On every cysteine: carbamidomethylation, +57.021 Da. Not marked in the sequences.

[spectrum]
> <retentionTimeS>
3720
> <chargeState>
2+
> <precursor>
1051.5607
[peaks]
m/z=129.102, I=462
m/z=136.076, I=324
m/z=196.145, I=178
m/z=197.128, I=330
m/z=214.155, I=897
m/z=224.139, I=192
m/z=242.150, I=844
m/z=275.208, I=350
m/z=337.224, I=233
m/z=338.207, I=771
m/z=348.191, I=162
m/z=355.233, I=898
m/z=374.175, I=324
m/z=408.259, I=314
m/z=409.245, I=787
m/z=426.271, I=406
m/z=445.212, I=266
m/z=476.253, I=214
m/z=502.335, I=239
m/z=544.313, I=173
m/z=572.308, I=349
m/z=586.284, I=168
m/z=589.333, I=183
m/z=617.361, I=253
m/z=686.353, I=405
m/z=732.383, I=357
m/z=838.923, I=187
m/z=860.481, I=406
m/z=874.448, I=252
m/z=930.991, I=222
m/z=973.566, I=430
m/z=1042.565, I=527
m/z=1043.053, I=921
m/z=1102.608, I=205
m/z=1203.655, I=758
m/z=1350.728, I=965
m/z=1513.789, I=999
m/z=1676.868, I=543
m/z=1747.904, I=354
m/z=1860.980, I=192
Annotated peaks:
- y2, 275.208
- y4, 502.335
- y5, 617.361
- y6, 732.383
- y7, 860.481
- y8, 973.566
- y9, 1102.608
- y10, 1203.655
- y11, 1350.728
- y12, 1513.789
- y13++, 838.923
- y14, 1747.904
- y14++, 874.448
- y15, 1860.980
- y15++, 930.991
- b2, 242.150
- b3, 355.233
- b4, 426.271
- b5, 589.333
- y1-H2O, 129.102
- b2-H2O, 224.139
- b3-H2O, 337.224
- b3-NH3, 338.207
- b4-H2O, 408.259
- b4-NH3, 409.245
- b5-NH3, 572.308
- a2, 214.155
- precursor-H2O++, 1042.565
- precursor-NH3++, 1043.053
- LAY internal, 348.191
- immonium Y, 136.076
Candidates, best first:
1. QLLAYYFTELKDDQVKK (99%)
Elemental formula: C98H152N22O29
Precursor error: -1.3 ppm
Share of listed intensity explained: 85%
Bond coverage: 13 of 16
Protein: Hexokinase-1 (HK1, P19367)
Residues: 5-21
Species: Homo sapiens
Measured neutral mass: 2101.107 Da

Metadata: Species of origin: Homo sapiens. Fragmentation technique: HCD.